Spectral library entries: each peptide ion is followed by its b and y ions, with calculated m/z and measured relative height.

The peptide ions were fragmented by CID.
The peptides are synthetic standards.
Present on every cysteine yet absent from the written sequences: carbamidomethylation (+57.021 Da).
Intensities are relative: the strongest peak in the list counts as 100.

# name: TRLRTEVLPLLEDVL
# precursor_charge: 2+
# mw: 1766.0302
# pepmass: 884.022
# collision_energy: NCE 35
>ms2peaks
258.156 1% [b2+]; 346.197 1% [y3+]; 371.240 1% [b3+]; 485.296 1% [b8++]; 527.341 1% [b4+];
533.822 1% [b9++]; 588.324 1% [y5+]; 590.364 3% [b10++]; 628.389 1% [b5+]; 646.906 4% [b11++];
698.906 1% [y12++]; 701.408 1% [y6+]; 711.427 8% [b12++]; 755.448 1% [y13++]; 757.432 1% [b6+];
768.941 100% [b13++]; 798.461 3% [y7+]; 818.475 6% [b14++]; 833.499 1% [y14++]; 856.500 1% [b7+];
911.545 1% [y8+]; 969.584 3% [b8+]; 1010.613 1% [y9+]; 1066.637 1% [b9+]; 1139.656 1% [y10+];
1179.721 1% [b10+]; 1240.703 1% [y11+]; 1292.805 1% [b11+]; 1396.805 1% [y12+]; 1421.848 1% [b12+];
1509.889 1% [y13+]; 1536.874 1% [b13+]; 1635.943 1% [b14+]

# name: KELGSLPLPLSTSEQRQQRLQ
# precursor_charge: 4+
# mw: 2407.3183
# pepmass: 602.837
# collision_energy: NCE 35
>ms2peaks
186.118 1% [b3++]; 258.145 1% [b2+]; 260.160 1% [y2+]; 276.831 1% [y6+++]; 314.687 1% [b6++];
336.693 1% [y5++]; 362.532 1% [y8+++]; 363.213 19% [b7++]; 371.229 1% [b3+]; 391.543 1% [y9+++];
416.262 2% [y3+]; 419.755 14% [b8++]; 425.225 1% [y10+++]; 428.250 1% [b4+]; 454.236 3% [y11+++];
468.282 10% [b9++]; 478.773 1% [y7++]; 515.282 5% [b5+]; 524.281 46% [y13+++]; 524.824 100% [b10++];
543.294 4% [y8++]; 544.320 1% [y4+]; 568.340 23% [b11++]; 579.656 2% [b16+++]; 586.810 8% [y9++];
594.327 42% [y15+++]; 618.864 1% [b12++]; 622.342 1% [b17+++]; 628.366 18% [b6+]; 637.334 44% [y10++];
662.380 4% [b13++]; 672.379 3% [y5+]; 680.850 45% [y11++]; 717.062 2% [b19+++]; 717.734 2% [y19+++];
725.419 3% [b7+]; 726.901 1% [b14++]; 737.392 8% [y12++]; 754.757 8% [b20+++]; 760.748 2% [y20+++];
785.918 98% [y13++]; 790.930 1% [b15++]; 828.480 1% [y6+]; 838.503 35% [b8+]; 842.460 3% [y14++];
868.981 1% [b16++]; 890.987 5% [y15++]; 935.556 1% [b9+]; 947.529 1% [y16++]; 956.538 1% [y7+];
991.045 1% [y17++]; 1019.556 1% [y18++]; 1048.640 1% [b10+]; 1085.581 1% [y8+]; 1135.672 1% [b11+];
1140.619 1% [y20++]; 1236.720 1% [b12+]; 1273.661 1% [y10+]; 1323.752 1% [b13+]; 1360.693 1% [y11+]

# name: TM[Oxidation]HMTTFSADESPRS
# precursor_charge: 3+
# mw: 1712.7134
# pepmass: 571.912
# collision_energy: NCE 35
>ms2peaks
180.106 1% [y3++]; 249.090 2% [b2+]; 259.099 1% [b4++]; 262.151 59% [y2+]; 288.143 2% [y5++];
309.622 1% [b5++]; 345.656 9% [y6++]; 359.204 42% [y3+]; 360.146 9% [b6++]; 381.175 11% [y7++];
386.149 3% [b3+]; 424.691 22% [y8++]; 433.680 14% [b7++]; 446.236 92% [y4+]; 477.196 18% [b8++];
498.225 28% [y9++]; 512.715 39% [b9++]; 517.190 6% [b4+]; 575.278 4% [y5+]; 599.273 4% [y11++];
618.237 10% [b5+]; 634.750 58% [b11++]; 664.793 3% [y12++]; 678.266 23% [b12++]; 690.305 100% [y6+];
719.285 17% [b6+]; 726.792 3% [b13++]; 733.322 1% [y13++]; 761.342 24% [y7+]; 804.843 3% [b14++];
848.374 25% [y8+]; 866.354 23% [b7+]; 953.386 11% [b8+]; 995.443 4% [y9+]; 1024.423 5% [b9+];
1139.450 1% [b10+]; 1268.492 1% [b11+]

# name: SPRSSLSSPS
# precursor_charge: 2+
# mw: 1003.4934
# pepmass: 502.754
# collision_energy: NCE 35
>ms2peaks
185.092 4% [b2+]; 203.103 58% [y2+]; 258.132 1% [b5++]; 290.135 8% [y3+]; 314.674 1% [b6++];
341.193 5% [b3+]; 358.190 1% [b7++]; 377.167 3% [y4+]; 401.706 3% [b8++]; 410.712 1% [y8++];
428.225 1% [b4+]; 450.233 14% [b9++]; 459.238 2% [y9++]; 490.251 3% [y5+]; 515.257 2% [b5+];
577.283 1% [y6+]; 628.341 15% [b6+]; 664.315 1% [y7+]; 715.373 17% [b7+]; 802.405 100% [b8+];
820.416 1% [y8+]; 899.458 1% [b9+]; 917.469 1% [y9+]